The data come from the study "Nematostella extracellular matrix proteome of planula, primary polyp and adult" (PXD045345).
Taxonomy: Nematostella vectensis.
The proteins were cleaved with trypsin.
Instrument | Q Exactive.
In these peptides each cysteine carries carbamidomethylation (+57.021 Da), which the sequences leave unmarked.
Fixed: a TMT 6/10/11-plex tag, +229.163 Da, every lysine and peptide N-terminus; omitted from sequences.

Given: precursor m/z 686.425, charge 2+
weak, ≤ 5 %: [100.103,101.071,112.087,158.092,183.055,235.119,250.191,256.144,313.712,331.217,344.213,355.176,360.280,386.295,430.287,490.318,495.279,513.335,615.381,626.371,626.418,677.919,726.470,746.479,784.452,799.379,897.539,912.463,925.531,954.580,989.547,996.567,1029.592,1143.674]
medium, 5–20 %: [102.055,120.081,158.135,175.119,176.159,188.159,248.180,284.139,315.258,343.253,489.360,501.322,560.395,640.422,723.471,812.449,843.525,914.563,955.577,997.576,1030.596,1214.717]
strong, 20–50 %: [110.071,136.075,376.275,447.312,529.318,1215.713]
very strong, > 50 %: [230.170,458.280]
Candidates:
1. LDAPWIAK 99%
PTMs: only the fixed ones; Explained intensity: 55%; Bonds covered: 7 of 7; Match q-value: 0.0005
Labelled peaks: 230.170 is cleaved tag, 315.258 is a1, 343.253 is b1, 355.176 is internal APW, 376.275 is y1, 430.287 is a2, 447.312 is y2, 458.280 is b2, 501.322 is a3, 529.318 is b3, 560.395 is y3, 626.371 is b4, 746.479 is y4, 784.452 is a5, 812.449 is b5, 843.525 is y5, 897.539 is y6-17, 914.563 is y6, 925.531 is b6, 996.567 is b7, 1029.592 is y7